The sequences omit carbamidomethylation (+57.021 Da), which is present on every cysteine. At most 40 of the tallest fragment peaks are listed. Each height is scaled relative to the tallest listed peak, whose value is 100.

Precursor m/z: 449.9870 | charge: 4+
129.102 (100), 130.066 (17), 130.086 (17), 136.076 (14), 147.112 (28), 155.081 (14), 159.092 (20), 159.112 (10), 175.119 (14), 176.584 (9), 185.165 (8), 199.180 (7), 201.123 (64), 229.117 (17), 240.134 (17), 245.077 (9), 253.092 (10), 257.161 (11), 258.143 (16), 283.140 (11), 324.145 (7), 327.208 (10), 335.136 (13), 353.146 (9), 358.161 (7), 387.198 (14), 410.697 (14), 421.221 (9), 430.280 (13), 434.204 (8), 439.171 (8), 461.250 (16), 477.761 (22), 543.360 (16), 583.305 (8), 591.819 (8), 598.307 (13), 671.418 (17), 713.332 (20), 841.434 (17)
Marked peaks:
y1+: 147.112
y3+: 461.250
y4+: 598.307
y5+: 713.332
y6+: 841.434
y6++: 421.221
y7++: 477.761
y9++: 591.819
b3+: 387.198
y1-H2O+: 129.102
y1-NH3+: 130.086
y2-H2O+: 257.161
y2-NH3+: 258.143
y9-NH3++: 583.305
b2-NH3+: 283.140
internal-EDI: 358.161
internal-DHW: 439.171
immonium W: 159.092
Top hit: (+43.01)-KQSVEDILKDHWQK
Confidence: 99%
Elemental formula: C79H125N23O25
Theoretical neutral mass: 1795.9217 Da
Precursor mass error: -1.6 ppm
Share of listed intensity explained: 52%
Cleavages seen: 8 of 13
Protein match: Phosphoglucomutase-1 (PGM1, P36871)
Order taken from the database: K1-S3, V4-E5, D6-I7, W12-Q13

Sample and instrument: Sample species: Homo sapiens. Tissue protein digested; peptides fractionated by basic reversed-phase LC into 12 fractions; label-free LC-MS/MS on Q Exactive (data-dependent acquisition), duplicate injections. Conditions of this sample: material: lung tissue; clinical group: lung squamous cell carcinoma tumor; method: label-free LC-MS/MS, Q Exactive, basic reversed-phase fractionation; fraction: bRPLC fraction 12. The sample was digested using trypsin. Fragmentation used: HCD.